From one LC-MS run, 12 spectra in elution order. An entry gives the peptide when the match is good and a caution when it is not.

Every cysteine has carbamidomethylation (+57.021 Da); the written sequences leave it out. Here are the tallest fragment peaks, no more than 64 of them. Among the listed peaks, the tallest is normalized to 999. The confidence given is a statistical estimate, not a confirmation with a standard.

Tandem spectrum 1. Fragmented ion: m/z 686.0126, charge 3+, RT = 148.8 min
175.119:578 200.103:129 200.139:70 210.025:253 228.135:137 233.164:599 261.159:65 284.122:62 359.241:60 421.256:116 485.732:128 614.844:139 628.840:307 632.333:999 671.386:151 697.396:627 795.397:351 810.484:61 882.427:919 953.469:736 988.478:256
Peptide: QTKAEFPEGIASYGTDALR as its M+2 isotope (high, 90%)
Modified residues: none; Protein match: Valine--tRNA ligase (valS, Q88P76); Residues: 594-612; Species: Pseudomonas putida; Neutral mass: 2055.016 Da (M+2 peak)
Interpreted peaks:
| m/z | ion |
|---|---|
| 175.12 | y1 |
| 200.14 | internal KA |
| 284.12 | internal PEG |
| 359.24 | y3 |
| 485.73 | b9-H2O++ |
| 632.33 | y6 |
| 795.40 | y7 |
| 882.43 | y8 |
| 953.47 | y9 |
| 988.48 | b9 |

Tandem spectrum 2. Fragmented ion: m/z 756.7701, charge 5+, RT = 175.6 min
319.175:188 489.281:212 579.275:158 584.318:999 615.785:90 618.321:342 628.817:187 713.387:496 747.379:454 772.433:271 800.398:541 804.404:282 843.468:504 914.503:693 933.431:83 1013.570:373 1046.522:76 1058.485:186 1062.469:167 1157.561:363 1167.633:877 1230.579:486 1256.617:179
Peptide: YSDHIALPIQLPKEQAATEGEEQPAEEWETVNR as its M+1 isotope (low, 60%)
Neutral mass: 3778.814 Da (M+1 peak)
Interpreted peaks:
| m/z | ion |
|---|---|
| 489.28 | y4 |
| 615.79 | y10++ |
| 618.32 | y5 |
| 800.40 | b7 |
| 804.40 | y6 |
| 933.43 | y7 |
| 1062.47 | y8 |
| 1230.58 | y10 |

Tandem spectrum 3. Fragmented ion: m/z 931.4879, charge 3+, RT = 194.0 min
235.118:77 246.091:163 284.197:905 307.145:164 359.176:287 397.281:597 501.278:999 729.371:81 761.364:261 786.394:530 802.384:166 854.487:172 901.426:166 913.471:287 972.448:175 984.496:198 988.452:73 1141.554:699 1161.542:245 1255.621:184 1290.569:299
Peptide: GLLLLPHYLTEASQDGVAAHVEAVCK as its M+1 isotope (high, 90%)
Modified residues: only the fixed ones; Protein match: 5-dehydro-4-deoxyglucarate dehydratase (PP_3599, Q88GW8); Residues: 107-132; Species: Pseudomonas putida; Neutral mass: 2791.442 Da (M+1 peak)
Interpreted peaks:
| m/z | ion |
|---|---|
| 235.12 | internal PH |
| 284.20 | b3 |
| 307.15 | y2 |
| 397.28 | b4 |
| 913.47 | y8 |
| 984.50 | y9 |
| 1141.55 | y21++ |
| 1255.62 | y12 |

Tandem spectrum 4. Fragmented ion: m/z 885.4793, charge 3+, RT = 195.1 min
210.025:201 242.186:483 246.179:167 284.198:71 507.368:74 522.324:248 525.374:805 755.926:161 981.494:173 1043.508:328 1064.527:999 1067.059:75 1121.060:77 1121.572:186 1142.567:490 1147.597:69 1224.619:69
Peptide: AVLKLPHVLECHLVSGDFDYLVK as its M+2 isotope (high, 90%)
Modified residues: only the fixed ones; Protein match: Leucine-responsive regulatory protein (lrp, Q88CB0); Residues: 95-117; Species: Pseudomonas putida; Neutral mass: 2653.416 Da (M+2 peak)
Interpreted peaks:
| m/z | ion |
|---|---|
| 242.19 | internal LK |
| 246.18 | y2 |
| 284.20 | b3 |
| 507.37 | b5-H2O |
| 522.32 | y4 |
| 525.37 | b5 |
| 755.93 | b13++ |
| 1043.51 | y9 |
| 1064.53 | y18++ |
| 1121.06 | y19++ |
| 1142.57 | y10 |
| 1147.60 | b20++ |

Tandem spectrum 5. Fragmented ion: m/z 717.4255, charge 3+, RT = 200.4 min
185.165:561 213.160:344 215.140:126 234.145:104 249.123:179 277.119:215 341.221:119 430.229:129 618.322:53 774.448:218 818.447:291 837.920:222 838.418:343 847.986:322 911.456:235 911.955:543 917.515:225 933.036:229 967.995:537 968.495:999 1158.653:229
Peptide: LGIGLFSVSQITHHVVIISK as its M+2 isotope (high, 90%)
Modified residues: none; Protein match: ATP-binding protein (PP_3988, Q88FU4); Residues: 140-159; Species: Pseudomonas putida; Neutral mass: 2149.255 Da (M+2 peak)
Interpreted peaks:
| m/z | ion |
|---|---|
| 234.15 | y2 |
| 341.22 | b4 |
| 774.45 | y14++ |
| 847.99 | y15++ |
| 933.04 | y17++ |

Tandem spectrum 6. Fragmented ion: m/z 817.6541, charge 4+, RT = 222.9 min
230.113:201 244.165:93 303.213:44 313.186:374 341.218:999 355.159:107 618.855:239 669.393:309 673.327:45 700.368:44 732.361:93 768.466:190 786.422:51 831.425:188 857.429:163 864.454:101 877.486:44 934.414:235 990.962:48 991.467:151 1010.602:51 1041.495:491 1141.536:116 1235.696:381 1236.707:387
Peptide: TQAGPFALAQTVTLEELEQAHAEGGNEALDR as its M+1 isotope (low, 60%)
Neutral mass: 3266.587 Da (M+1 peak)
Interpreted peaks:
| m/z | ion |
|---|---|
| 230.11 | b2 |
| 313.19 | internal LAQ |
| 673.33 | b7 |
| 786.42 | b8 |
| 934.41 | y17++ |
| 990.96 | y18++ |
| 991.47 | y18++ isotope |
| 1041.50 | y19++ |
| 1141.54 | y21++ |

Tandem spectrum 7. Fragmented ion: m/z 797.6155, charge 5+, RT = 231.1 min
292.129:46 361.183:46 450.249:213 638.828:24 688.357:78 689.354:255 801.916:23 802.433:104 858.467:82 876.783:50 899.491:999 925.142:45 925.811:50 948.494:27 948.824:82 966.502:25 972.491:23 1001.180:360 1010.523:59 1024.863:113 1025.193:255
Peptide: FAAHSAVVDLQHVLNLSESKPLAMSFYQPLTQVGER as its M+1 isotope (high, 90%)
Modified residues: none; Protein match: NAD-specific glutamate dehydrogenase (gdhB, Q88L55); Residues: 531-566; Species: Pseudomonas putida; Neutral mass: 3983.041 Da (M+1 peak)
Interpreted peaks:
| m/z | ion |
|---|---|
| 292.13 | internal YQ |
| 361.18 | y3 |
| 450.25 | y8++ |
| 638.83 | b12++ |
| 688.36 | b13++ |
| 689.35 | y6 |
| 801.92 | b15++ |
| 802.43 | y7 |
| 858.47 | b16++ |
| 899.49 | y8 |
| 948.82 | y25+++ |
| 966.50 | b18++ |
| 1010.52 | y9-NH3 |

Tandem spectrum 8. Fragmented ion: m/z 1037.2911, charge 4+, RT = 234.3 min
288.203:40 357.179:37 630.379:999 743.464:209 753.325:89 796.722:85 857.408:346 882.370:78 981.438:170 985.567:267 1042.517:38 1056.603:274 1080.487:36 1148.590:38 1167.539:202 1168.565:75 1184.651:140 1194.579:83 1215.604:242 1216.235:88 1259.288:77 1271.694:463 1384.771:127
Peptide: IQDADFAAETAELSKQQTLQQASTAILSQANQLPSSVLK as its M+2 isotope (low, 45%) / VQDADFAAETAELTKQQTLQQASTAILSQANQLPSSVLK as its M+2 isotope (very low, 15%)
More than one peptide fits the precursor and some of the fragments.
Neutral mass: 4145.135 Da (M+2 peak)
Interpreted peaks (best match):
| m/z | ion |
|---|---|
| 357.18 | b3 |
| 630.38 | y6 |
| 743.46 | y7 |
| 985.57 | y9 |
| 1056.60 | y10 |
| 1184.65 | y11 |
| 1194.58 | b22++ |
| 1271.69 | y12 |
| 1384.77 | y13 |

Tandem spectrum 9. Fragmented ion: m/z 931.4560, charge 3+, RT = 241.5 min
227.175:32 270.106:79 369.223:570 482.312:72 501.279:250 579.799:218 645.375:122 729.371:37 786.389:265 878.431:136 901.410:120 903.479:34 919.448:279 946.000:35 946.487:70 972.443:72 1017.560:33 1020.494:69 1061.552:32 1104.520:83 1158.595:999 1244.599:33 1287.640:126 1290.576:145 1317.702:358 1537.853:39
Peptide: ILAEFEQSGEWTLEPGDMLYLPPR as its M+1 isotope (high, 90%)
Modified residues: none; Protein match: JmjC domain-containing protein (PP_4017, Q88FR6); Residues: 173-196; Species: Pseudomonas putida; Neutral mass: 2791.346 Da (M+1 peak)
Interpreted peaks:
| m/z | ion |
|---|---|
| 227.18 | b2 |
| 270.11 | internal PGD |
| 369.22 | y3 |
| 482.31 | y4 |
| 579.80 | y10++ |
| 645.38 | y5 |
| 1061.55 | y9 |
| 1104.52 | b10 |
| 1158.60 | y10 |
| 1287.64 | y11 |
| 1290.58 | b11 |

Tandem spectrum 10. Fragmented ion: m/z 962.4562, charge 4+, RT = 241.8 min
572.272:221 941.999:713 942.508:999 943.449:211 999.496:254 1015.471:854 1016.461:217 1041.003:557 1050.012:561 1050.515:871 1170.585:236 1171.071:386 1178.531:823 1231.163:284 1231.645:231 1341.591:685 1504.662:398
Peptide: DSNKFQFAGGDYKLTPDLTLQYYYSNLEDFYK as its M+3 isotope (low, 45%) / DSN(+0.98)KFQFAGGDYKLTPDLTLQYYYSNLEDFYK as its M+2 isotope (very low, 5%)
A deamidated peptide is hard to tell from a heavier isotope of the unmodified one.
Neutral mass: 3845.796 Da (M+3 peak)
Interpreted peaks (best match):
| m/z | ion |
|---|---|
| 572.27 | y4 |
| 999.50 | b18++ |
| 1015.47 | y8 |
| 1041.00 | b19-H2O++ |
| 1050.01 | b19++ |
| 1050.52 | b19++ isotope |
| 1170.59 | b21++ |
| 1178.53 | y9 |
| 1341.59 | y10 |
| 1504.66 | y11 |

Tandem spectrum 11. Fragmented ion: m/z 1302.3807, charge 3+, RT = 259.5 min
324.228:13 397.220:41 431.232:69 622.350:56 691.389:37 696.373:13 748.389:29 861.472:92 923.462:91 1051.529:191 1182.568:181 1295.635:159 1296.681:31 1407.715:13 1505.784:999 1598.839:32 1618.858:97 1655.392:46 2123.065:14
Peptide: QAPWILWITDLSIKDPFFILPIIMGATMFIQQR as its M+2 isotope (high, 90%)
Modified residues: none; Protein match: Membrane protein insertase YidC (yidC, P0A140); Residues: 465-497; Species: Pseudomonas putida; Neutral mass: 3904.120 Da (M+2 peak)
Interpreted peaks:
| m/z | ion |
|---|---|
| 324.23 | internal ILP |
| 397.22 | internal PWI |
| 431.23 | y3 |
| 691.39 | y5 |
| 696.37 | y12-NH3++ |
| 923.46 | y7 |
| 1051.53 | y9 |
| 1182.57 | y10 |
| 1295.64 | y11 |
| 1407.72 | b12-NH3 |
| 1505.78 | y13 |
| 1618.86 | y14 |

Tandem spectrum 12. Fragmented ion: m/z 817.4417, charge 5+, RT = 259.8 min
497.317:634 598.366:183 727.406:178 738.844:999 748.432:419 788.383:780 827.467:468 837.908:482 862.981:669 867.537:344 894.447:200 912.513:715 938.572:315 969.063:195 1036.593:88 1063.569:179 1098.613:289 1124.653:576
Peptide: VVCLFDTERGPMAVVLVGAMIVASIETVWAGLVTPPKR as its M+1 isotope (high, 90%)
Modified residues: only the fixed ones; Protein match: Phosphatidylserine decarboxylase proenzyme (psd, Q88DB9); Residues: 185-222; Species: Pseudomonas putida; Neutral mass: 4082.172 Da (M+1 peak)
Interpreted peaks:
| m/z | ion |
|---|---|
| 497.32 | y4 |
| 598.37 | y5 |
| 727.41 | y13++ |
| 738.84 | b13++ |
| 788.38 | b14++ |
| 827.47 | y15++ |
| 837.91 | b15++ |
| 862.98 | y16++ |
| 867.54 | y8 |
| 894.45 | b16++ |
| 912.51 | y17++ |
| 938.57 | y9 |
| 969.06 | y18++ |
| 1098.61 | y21++ |
| 1124.65 | y10 |

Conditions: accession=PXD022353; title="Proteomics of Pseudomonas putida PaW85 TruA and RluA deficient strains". Sample from Pseudomonas putida KT2440. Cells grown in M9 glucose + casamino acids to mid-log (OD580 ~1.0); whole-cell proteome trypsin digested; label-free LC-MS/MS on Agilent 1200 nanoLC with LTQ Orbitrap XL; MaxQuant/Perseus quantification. Conditions of this sample: strain: PaW85 (KT2440 isogenic); material: whole cells; genotype: rluA deletion; medium: M9 glucose + casamino acids; time: mid-log phase. Proteins were digested with trypsin. Recorded on LTQ Orbitrap XL.